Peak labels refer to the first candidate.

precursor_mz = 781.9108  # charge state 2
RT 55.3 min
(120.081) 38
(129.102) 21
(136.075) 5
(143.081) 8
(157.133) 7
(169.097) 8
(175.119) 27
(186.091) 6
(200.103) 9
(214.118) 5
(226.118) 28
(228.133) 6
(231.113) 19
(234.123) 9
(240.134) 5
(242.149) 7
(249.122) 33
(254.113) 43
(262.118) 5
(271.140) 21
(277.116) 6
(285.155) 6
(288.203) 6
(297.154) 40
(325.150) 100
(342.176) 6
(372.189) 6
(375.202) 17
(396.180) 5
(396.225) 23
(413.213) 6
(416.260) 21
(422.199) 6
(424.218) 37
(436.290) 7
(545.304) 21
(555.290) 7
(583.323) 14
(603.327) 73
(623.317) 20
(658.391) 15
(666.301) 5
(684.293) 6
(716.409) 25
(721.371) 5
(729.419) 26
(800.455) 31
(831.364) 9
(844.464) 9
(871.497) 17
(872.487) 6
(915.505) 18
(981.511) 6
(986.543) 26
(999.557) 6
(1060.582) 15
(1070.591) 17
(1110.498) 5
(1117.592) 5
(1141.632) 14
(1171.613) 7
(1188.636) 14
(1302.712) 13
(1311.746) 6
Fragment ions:
- Imm-F, 120.08
- y1, 175.12
- a2, 234.12
- b2, 262.12
- internal AAQ, 271.14
- y2, 288.20
- b3, 375.20
- y5, 603.33
- y6, 716.41
- y7, 844.46
- y8, 915.51
- y9, 986.54
- y10, 1117.59
- y11, 1188.64
Sequence: NFLAMAAQLPMSIR
Probability correct: 0.99
Monoisotopic mass: 1561.8109 Da | Mass error: -2.5 ppm | Explained intensity: 28% | Protein's organism: Homo sapiens | Order not fixed by the main ion series: N1-F2, P10-S12

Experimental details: Sample from Homo sapiens. Fragmentation = HCD.